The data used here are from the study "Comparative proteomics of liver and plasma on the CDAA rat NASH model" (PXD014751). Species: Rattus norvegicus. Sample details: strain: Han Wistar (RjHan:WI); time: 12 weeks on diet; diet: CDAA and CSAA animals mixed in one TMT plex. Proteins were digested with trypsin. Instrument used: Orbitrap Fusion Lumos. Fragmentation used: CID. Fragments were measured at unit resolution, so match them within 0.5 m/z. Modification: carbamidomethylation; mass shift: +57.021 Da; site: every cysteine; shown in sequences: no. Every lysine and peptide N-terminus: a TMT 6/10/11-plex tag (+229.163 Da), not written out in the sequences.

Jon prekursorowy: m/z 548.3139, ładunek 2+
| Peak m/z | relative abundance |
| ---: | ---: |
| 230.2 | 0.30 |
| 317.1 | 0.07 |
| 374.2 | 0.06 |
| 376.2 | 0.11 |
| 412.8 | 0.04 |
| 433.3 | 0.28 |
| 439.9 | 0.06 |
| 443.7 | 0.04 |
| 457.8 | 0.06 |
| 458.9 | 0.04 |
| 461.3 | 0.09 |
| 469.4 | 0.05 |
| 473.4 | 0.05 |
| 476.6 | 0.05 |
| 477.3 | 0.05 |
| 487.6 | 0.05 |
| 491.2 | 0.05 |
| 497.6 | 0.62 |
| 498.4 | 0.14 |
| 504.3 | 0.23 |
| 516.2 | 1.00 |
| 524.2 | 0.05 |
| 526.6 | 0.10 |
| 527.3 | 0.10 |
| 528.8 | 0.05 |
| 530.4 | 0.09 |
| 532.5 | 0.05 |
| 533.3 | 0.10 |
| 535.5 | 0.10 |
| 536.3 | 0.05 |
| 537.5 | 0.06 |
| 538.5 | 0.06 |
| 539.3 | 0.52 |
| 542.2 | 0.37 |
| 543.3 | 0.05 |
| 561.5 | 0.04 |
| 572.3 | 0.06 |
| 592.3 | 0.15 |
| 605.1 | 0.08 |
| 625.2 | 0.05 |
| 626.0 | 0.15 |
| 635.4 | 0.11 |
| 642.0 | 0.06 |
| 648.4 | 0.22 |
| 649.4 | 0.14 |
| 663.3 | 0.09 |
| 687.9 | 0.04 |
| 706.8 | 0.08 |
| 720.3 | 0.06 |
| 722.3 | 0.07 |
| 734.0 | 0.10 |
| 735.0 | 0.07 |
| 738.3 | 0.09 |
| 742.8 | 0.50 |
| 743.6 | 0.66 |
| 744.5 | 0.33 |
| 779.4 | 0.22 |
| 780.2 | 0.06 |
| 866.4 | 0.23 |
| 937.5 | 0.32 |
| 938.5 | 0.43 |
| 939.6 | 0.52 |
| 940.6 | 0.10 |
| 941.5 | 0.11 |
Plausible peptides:
1) SGSMAGK (secure)
Mods: only the fixed ones | Molecular formula: C40[13C]8H84N10[15N]2O14S | Calculated mass: 1094.6160 Da | Precursor error: -2.5 ppm | Explained intensity: 21% | Bond coverage: 6 of 6 | Protein match: Inter alpha-trypsin inhibitor, heavy chain 4 (Itih4, F7EYF5) | Taxon: Rattus norvegicus | Observed mass: 1094.613 Da | Residues whose order the peaks leave open: none
Fragment matches:
p-H2O^2 539.3
y2 433.3
y3 504.3
y6 779.4
b4 592.3
y1 376.2
y4 635.4
b5 663.3
b3 461.3
b1 317.1
y5 722.3
b6 720.3
y6 M+1 780.2
b2 374.2